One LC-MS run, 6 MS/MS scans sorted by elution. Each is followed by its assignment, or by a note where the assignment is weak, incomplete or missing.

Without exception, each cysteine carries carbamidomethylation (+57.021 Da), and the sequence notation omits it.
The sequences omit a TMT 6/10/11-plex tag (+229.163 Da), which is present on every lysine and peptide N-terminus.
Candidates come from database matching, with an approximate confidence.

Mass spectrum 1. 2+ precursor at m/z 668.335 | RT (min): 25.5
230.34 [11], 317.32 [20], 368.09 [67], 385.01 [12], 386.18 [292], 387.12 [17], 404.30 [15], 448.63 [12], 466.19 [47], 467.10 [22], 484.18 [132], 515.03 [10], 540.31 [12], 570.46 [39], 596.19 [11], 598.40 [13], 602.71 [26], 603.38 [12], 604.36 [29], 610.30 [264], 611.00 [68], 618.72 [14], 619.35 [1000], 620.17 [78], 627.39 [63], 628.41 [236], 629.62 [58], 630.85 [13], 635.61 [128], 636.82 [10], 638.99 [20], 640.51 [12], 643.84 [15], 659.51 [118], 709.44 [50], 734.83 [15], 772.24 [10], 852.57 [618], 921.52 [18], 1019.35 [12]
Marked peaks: 627.39 is y7, 852.57 is y9, 484.18 is b2, 709.44 is b4, 610.30 is y7-NH3, 386.18 is b2-H3PO4, 466.19 is b2-H2O, 619.35 is precursor-H3PO4++, 659.51 is precursor-H2O++, 387.12 is b2-H3PO4 13C
Call: SS[Phospho]PQPAAAAAR (prob. 0.55); alternatively S[Phospho]SPQPAAAAAR (prob. 0.40)
Precursor neutral mass: 1334.655 Da

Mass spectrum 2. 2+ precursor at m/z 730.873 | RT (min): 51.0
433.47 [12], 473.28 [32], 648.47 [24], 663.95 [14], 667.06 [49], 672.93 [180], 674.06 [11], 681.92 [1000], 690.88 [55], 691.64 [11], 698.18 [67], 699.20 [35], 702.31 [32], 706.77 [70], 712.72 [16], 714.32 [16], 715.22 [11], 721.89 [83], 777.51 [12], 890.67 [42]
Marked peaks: 648.47 is y4, 890.67 is y6, 473.28 is b3-H3PO4, 681.92 is precursor-H3PO4++, 721.89 is precursor-H2O++
Call: S[Phospho]SSLESQGK (prob. 0.40); alternatively SSS[Phospho]LESQGK (prob. 0.30); alternatively SS[Phospho]SLESQGK (prob. 0.25)
Precursor neutral mass: 1459.731 Da

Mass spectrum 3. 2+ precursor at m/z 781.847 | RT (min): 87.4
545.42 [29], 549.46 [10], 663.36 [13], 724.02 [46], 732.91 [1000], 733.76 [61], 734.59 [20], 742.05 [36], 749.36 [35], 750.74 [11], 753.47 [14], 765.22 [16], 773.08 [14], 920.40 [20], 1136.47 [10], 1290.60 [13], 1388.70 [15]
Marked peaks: 920.40 is y7, 1388.70 is b9, 1136.47 is y9-H3PO4, 545.42 is b3-H3PO4, 753.47 is b4-H2O, 1290.60 is b9-H3PO4, 732.91 is precursor-H3PO4++
Call: VFS[Phospho]QENVCDR (prob. 0.99)
Modifications: phosphorylation on S3
Cleavages seen: 2 of 9
Precursor neutral mass: 1561.679 Da

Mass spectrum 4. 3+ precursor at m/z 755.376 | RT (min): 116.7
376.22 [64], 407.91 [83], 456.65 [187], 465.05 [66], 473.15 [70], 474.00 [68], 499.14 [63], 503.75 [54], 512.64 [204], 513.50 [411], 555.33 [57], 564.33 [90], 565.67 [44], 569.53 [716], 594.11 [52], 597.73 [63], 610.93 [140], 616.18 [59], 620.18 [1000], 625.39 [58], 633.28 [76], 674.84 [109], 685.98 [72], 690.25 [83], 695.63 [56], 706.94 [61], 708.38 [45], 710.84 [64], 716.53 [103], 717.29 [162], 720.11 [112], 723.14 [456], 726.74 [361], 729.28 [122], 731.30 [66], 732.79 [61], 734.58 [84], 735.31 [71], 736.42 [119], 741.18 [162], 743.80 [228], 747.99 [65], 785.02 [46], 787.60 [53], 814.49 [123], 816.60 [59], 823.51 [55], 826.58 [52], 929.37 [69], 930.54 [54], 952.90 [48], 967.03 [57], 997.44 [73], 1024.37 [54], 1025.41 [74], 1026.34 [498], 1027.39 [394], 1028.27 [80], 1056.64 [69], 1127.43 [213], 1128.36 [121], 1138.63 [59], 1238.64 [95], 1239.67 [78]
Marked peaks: 929.37 is y8, 1026.34 is y9, 1127.43 is y10, 564.33 is y10++, 814.49 is b8, 407.91 is b8++, 512.64 is b10++, 569.53 is b11++, 1238.64 is b12, 620.18 is b12++, 616.18 is y6-H3PO4, 741.18 is y15-H3PO4++, 610.93 is b12-H2O++, 729.28 is a7, 717.29 is y13-NH3++ or y13-H2O++, 723.14 is precursor-H3PO4+++, 1027.39 is y9 13C, 1128.36 is y10 13C, 1239.67 is b12 13C
Call: SPSGGAAGPLLTPSQS[Phospho]LDGSR (prob. 0.45); alternatively SPSGGAAGPLLTPSQSLDGS[Phospho]R (prob. 0.35); alternatively SPSGGAAGPLLTPS[Phospho]QSLDGSR (prob. 0.10)
Precursor neutral mass: 2263.106 Da

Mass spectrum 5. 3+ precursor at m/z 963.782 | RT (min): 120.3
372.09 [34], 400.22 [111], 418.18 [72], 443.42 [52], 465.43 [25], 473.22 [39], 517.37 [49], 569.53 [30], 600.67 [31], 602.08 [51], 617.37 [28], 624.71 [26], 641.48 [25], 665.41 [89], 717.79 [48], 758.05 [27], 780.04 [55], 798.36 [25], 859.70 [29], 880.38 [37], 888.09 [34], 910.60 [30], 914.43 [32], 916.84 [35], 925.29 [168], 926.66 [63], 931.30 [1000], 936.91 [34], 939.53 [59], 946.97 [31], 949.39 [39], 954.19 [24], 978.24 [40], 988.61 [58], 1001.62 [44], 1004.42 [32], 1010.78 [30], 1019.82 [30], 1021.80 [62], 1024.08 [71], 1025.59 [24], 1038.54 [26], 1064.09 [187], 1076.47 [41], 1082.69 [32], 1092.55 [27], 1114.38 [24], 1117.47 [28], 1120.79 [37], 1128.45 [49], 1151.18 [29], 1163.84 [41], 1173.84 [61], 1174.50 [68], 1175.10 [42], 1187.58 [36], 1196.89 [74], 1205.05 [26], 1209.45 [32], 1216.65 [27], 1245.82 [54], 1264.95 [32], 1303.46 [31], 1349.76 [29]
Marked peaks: 418.18 is y4, 517.37 is y5, 758.05 is y14++, 1064.09 is y20++, 1117.47 is b9, 665.41 is b5-H3PO4, 400.22 is b2 or y4-H2O, 931.30 is precursor-H3PO4+++
Call: AVPVS[Phospho]PSAVEEDEDEDGHTVVATAR (prob. 0.85)
Modifications: phosphorylation on S5
Cleavages seen: 5 of 24
Precursor neutral mass: 2888.324 Da

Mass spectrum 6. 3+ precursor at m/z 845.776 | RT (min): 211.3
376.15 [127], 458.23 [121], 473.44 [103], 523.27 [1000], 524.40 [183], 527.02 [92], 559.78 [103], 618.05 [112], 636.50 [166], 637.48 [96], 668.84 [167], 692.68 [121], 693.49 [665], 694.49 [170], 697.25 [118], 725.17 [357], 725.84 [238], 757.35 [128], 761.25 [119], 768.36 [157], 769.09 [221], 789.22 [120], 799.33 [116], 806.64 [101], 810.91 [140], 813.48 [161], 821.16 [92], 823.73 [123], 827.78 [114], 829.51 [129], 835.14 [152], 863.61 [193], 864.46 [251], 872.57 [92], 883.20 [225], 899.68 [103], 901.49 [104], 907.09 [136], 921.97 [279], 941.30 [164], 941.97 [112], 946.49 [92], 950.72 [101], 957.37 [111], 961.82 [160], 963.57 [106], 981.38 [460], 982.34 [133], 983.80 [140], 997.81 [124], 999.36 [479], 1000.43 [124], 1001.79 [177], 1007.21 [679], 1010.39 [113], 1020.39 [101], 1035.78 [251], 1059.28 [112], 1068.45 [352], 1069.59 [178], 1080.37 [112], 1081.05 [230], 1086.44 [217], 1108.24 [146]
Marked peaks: 523.27 is y2, 636.50 is y3, 693.49 is y4, 806.64 is y5, 863.61 is y6, 725.17 is y12++, 769.09 is y13++, 799.33 is b5, 999.36 is b7, 1086.44 is b8, 921.97 is b16++, 950.72 is b17++, 1007.21 is b18++, 981.38 is b7-H2O, 1068.45 is b8-H2O, 376.15 is y1 or a2, 901.49 is b7-H3PO4 or b17-H3PO4++, 813.48 is precursor-H3PO4+++, 524.40 is y2 13C, 694.49 is y4 13C, 982.34 is b7-H2O 13C, 1000.43 is b7 13C, 1069.59 is b8-H2O 13C
Call: SSS[Phospho]VESLSPGGDLFGLGIFK (prob. 0.45); alternatively SS[Phospho]SVESLSPGGDLFGLGIFK (prob. 0.40); alternatively S[Phospho]SSVESLSPGGDLFGLGIFK (prob. 0.05)
Precursor neutral mass: 2534.306 Da

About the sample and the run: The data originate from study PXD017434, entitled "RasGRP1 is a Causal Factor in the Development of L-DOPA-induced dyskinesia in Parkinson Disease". Sample: Mus musculus. Conditions of this sample: material: striatum; treatment: L-DOPA; extract: phosphopeptide enrichment (Fe-NTA). Proteolysis was carried out with trypsin. Instrument used: Orbitrap Fusion. Fragmentation used: CID. Fragment tolerance: 0.5 m/z.